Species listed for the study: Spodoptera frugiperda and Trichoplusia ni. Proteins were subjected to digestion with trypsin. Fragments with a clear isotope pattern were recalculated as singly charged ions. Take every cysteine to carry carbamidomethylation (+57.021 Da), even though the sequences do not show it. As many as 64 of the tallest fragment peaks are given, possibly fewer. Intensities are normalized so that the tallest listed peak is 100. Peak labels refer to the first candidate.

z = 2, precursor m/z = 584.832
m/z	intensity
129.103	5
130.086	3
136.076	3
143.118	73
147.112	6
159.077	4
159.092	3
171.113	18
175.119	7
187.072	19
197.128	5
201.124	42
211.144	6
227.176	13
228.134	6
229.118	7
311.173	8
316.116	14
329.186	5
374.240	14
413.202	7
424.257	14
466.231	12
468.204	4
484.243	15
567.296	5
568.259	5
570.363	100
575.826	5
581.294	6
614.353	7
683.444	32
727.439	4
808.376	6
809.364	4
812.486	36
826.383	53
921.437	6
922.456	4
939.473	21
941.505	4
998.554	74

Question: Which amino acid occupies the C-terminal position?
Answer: Lysine, symbol K.

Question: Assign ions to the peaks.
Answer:
| m/z | ion |
|---|---|
| 147.112 | y1 +K |
| 374.240 | y3 +NL |
| 570.363 | y5 +PV |
| 683.444 | y6 +L |
| 812.486 | y7 +E |
| 998.554 | y9 +GE |
| 171.113 | b2 +GI |
| 228.134 | b3 +G |
| 129.103 | y1-18 |
| 130.086 | y1-17 |
| 468.204 | b5-18 |
| 581.294 | b6-18 |
| 143.118 | a2 |
| 575.826 | parent-18(2+) |
| 159.077 | internal-GE-28 |
| 187.072 | internal-GE |
| 197.128 | internal-PV |
| 211.144 | internal-LP |
| 311.173 | internal-PVN |
| 316.116 | internal-GEE |
| 424.257 | internal-LPVN |

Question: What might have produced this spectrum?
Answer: GIGEELPVNLK - 0.99

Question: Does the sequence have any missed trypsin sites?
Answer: Missed cleavages: none.